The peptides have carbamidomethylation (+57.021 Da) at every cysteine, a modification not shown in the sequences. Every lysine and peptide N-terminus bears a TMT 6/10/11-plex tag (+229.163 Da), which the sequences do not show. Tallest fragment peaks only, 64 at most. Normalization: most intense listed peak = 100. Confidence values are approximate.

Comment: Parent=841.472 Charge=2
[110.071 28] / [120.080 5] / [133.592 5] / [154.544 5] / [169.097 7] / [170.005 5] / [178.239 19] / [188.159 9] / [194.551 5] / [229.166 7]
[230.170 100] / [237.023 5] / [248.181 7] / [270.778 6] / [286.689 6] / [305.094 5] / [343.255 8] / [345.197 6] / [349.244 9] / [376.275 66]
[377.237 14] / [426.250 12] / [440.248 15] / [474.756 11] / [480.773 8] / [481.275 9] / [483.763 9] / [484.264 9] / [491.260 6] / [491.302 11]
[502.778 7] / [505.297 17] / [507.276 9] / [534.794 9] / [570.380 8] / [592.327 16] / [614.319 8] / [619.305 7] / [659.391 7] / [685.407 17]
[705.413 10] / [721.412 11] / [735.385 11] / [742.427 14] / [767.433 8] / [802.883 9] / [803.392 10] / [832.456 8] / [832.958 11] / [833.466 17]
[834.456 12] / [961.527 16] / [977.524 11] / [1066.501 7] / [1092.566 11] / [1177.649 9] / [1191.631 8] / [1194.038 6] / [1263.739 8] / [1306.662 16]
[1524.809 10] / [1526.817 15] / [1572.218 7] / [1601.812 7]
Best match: FQSLQQMVDK
Conf.: 0.99
Competing matches: none found
PTMs: only the fixed ones; Chemical formula: C69[13C]8H126N16[15N]2O21S; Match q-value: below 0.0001; Organism: Felis catus; Precursor neutral mass: 1680.929 Da; Order not shown by the fragments: none
Peak assignments: 230.170 tag ion | 376.275 y1 | 505.297 b2 | 833.466 b5 | 592.327 b3 | 961.527 b6 | 1306.662 b9 | 377.237 b1 | 832.958 prec-NH3++ | 491.302 y2 | 977.524 y6 | 721.412 y4 | 1092.566 b7 | 705.413 b4 | 1177.649 y8 | 349.244 a1 | 1191.631 b8 | 832.456 prec-H2O++ | 120.080 F immonium

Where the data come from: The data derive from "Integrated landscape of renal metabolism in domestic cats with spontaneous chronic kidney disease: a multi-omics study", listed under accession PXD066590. Taxon: Felis catus. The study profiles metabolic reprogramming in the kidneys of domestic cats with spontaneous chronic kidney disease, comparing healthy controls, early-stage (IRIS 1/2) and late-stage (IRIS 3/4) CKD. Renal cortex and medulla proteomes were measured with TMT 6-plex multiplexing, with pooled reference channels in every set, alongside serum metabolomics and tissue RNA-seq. Recorded for this sample: material: kidney cortex. Digestion: trypsin. Acquisition instrument: Orbitrap Fusion Lumos.